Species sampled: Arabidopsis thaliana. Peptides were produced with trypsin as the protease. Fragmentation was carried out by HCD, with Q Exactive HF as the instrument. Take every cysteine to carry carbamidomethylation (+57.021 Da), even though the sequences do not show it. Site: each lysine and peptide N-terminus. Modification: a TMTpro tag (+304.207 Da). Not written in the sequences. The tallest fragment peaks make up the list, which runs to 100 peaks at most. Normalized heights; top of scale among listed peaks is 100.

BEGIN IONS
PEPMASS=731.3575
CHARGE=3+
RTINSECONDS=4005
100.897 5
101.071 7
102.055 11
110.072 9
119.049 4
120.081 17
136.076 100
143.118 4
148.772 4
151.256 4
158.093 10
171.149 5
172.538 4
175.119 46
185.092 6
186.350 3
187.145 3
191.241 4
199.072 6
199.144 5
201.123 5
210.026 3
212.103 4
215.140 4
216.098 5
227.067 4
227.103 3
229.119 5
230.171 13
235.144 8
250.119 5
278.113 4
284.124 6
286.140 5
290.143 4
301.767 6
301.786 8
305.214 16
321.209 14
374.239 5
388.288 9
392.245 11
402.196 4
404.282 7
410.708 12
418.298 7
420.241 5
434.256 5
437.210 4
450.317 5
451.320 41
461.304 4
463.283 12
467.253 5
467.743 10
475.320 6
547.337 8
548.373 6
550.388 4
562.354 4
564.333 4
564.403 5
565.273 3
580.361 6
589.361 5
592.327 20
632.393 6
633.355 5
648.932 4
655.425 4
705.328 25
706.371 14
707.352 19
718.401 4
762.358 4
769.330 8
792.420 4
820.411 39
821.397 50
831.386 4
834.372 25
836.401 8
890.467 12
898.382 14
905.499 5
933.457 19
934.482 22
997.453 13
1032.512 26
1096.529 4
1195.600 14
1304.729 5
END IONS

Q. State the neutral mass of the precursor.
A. 2191.051 Da, obtained as 3 × (m/z − 1.00728).

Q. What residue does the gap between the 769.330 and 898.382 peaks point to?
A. The observed gap, 129.052, agrees with the residue mass of glutamate (E), 129.043.

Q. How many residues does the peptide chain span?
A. Peptide length = 16 residues.

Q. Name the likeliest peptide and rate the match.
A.
1. SAENNLYVVEGM[+15.9949]QFDR (99%)

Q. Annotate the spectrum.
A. imm. Y at 136.076 | y1 at 175.119 | b5 at 820.411 | y9-CH4SO at 1032.512 | y6-CH4SO at 705.328 | y7-CH4SO at 834.372 | b3 at 592.327 | imm. F at 120.081 | whole tag at 305.214 | y7 at 898.382 | b4 at 706.371 | y8 at 997.453 | b2 at 463.283 | b1 at 392.245 | imm. E at 102.055 | y1-NH3 at 158.093 | y6 at 769.330 | imm. Q at 101.071 | internal VEG at 286.140 | y3 at 437.210 | prec++ at 1096.529 | y2 at 290.143 | a3 at 564.333 | a5 at 792.420 | y4 at 565.273

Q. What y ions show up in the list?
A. y1, y2, y3, y4, y6, y7 and y8.

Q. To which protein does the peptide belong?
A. Chaperonin 60 subunit beta 1, chloroplastic (CPN60B1, P21240), residues 236 to 251 (shared; other genes: 3).